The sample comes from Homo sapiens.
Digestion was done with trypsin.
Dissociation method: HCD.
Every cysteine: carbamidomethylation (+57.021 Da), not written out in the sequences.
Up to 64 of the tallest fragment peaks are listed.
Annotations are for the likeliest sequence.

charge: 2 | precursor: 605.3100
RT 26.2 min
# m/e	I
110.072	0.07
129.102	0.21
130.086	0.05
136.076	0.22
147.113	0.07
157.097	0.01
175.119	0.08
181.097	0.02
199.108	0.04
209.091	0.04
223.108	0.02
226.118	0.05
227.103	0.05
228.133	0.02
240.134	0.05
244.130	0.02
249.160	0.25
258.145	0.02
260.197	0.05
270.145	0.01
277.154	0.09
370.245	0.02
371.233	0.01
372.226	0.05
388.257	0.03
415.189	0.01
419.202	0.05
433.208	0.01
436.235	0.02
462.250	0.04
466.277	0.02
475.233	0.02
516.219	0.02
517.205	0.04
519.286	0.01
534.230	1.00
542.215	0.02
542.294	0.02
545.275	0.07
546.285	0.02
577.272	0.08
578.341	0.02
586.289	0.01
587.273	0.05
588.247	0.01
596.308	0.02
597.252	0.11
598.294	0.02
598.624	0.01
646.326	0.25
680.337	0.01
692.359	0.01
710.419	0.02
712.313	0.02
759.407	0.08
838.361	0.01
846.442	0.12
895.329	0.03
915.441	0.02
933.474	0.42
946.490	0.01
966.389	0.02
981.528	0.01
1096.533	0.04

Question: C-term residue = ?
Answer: Arginine, symbol R.

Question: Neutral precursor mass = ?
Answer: 1208.605 Da, which is the difference m/z − 1.00728 multiplied by 2.

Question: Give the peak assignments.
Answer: 175.119 y1, 545.275 y4, 646.326 y5, 759.407 y6, 846.442 y7, 933.474 y8, 1096.533 y9, 277.154 b2, 433.208 b4-18, 546.285 b5-18, 249.160 a2, 596.308 p-18^2, 136.076 immonium Y

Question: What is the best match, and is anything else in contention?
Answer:
  LYSSITNQQR [90%]